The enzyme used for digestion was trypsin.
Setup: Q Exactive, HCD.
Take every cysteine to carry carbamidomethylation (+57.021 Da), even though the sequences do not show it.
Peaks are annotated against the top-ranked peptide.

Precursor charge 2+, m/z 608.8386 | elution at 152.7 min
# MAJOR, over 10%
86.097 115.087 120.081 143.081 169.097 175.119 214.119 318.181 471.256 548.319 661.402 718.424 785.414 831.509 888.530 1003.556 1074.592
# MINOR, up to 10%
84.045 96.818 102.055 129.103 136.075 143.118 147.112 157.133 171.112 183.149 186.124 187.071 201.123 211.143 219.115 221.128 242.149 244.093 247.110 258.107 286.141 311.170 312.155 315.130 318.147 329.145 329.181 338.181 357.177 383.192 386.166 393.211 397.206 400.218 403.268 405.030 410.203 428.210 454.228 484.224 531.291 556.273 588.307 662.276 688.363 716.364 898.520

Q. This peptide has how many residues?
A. It contains 12 residues.

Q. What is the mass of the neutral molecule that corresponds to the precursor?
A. 1215.663 Da [(m/z − 1.00728) × 2].

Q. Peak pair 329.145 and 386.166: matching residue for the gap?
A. The distance between the peaks is 57.021, which fits the residue mass of glycine (G), 57.021.

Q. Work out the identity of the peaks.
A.
175.119	y(1)
338.181	y(2)
548.319	y(4)
661.402	y(5)
718.424	y(6)
831.509	y(7)
888.530	y(8)
1003.556	y(9)
1074.592	y(10)
143.081	b(2)
214.119	b(3)
329.145	b(4)
386.166	b(5)
556.273	b(7)
531.291	y(4)-NH3
115.087	a(2)
186.124	a(3)
143.118	GL-CO internal
171.112	GL internal
183.149	LP-CO internal
187.071	AN(+0.98) internal
211.143	LP internal
244.093	AN(+0.98)G internal
258.107	AAN(+0.98) internal
286.141	N(+0.98)GL internal
315.130	AAN(+0.98)G internal
357.177	AN(+0.98)GL internal
86.097	immonium L/I
136.075	immonium Y

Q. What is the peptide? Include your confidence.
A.
* AAAN(+0.98)GLGLPLYR (0.99)

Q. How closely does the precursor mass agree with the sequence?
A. +1.2 ppm, based on a calculated m/z of 608.8379.

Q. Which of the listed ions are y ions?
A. y1, y2, y4, y5, y6, y7, y8, y9 and y10.